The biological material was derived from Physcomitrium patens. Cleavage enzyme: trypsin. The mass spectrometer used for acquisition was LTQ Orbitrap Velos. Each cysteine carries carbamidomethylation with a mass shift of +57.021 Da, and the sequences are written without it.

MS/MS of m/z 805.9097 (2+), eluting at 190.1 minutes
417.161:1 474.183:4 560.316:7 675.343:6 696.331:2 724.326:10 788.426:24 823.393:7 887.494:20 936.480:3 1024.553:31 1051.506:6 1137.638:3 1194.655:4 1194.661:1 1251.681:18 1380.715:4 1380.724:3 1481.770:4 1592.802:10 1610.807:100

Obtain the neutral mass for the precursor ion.
The m/z less the proton mass (1.00728), all multiplied by 2, is 1609.805 Da.

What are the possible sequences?
[Acetyl]-STEGGLHVLDGSQIR (confident, 99%)

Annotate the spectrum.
{"1610.807": "parent", "1024.553": "y9", "788.426": "y7", "887.494": "y8", "1251.681": "y12", "724.326": "b7", "560.316": "y5", "823.393": "b8", "675.343": "y6", "1051.506": "b10", "474.183": "b5", "1481.770": "y14", "1137.638": "y10", "936.480": "b9", "1380.724": "y13", "696.331": "a7", "1194.661": "y11", "417.161": "b4"}

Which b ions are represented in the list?
b4, b5, b7, b8, b9 and b10.

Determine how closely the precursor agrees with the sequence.
Theoretical m/z 805.9103; mass error -0.7 ppm.

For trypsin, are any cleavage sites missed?
The peptide contains none.

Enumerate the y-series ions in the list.
y5, y6, y7, y8, y9, y10, y11, y12, y13 and y14.